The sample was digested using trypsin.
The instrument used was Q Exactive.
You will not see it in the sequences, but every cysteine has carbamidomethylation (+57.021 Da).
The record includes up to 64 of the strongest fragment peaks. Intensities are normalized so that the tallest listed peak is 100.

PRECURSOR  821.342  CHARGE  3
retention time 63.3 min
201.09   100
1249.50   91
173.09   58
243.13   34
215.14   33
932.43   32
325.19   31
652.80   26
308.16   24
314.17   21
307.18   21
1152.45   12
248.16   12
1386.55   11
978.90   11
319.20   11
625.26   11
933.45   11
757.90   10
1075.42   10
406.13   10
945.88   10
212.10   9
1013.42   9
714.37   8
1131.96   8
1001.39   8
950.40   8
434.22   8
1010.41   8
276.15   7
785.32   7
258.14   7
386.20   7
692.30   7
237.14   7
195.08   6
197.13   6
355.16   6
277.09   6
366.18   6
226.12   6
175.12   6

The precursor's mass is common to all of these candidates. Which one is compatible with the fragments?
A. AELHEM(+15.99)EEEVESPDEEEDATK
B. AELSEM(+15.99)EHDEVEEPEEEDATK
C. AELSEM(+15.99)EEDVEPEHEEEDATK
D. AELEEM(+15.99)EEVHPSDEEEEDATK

D, i.e. AELEEM(+15.99)EEVHPSDEEEEDATK.

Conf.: 0.99
Labelled peaks:
173.09 → a2+
201.09 → b2+
215.14 → internal EL-CO
237.14 → internal VH
243.13 → internal EL
248.16 → y2+
277.09 → internal EM(+15.99)
314.17 → b3+
319.20 → y3+
366.18 → internal EVH
406.13 → internal EEM(+15.99)
434.22 → y4+
625.26 → y11++
692.30 → y6+
945.88 → y16++
950.40 → y8+
1001.39 → y17-H2O++
1010.41 → y17++
1152.45 → y10+
1249.50 → y11+
1386.55 → y12+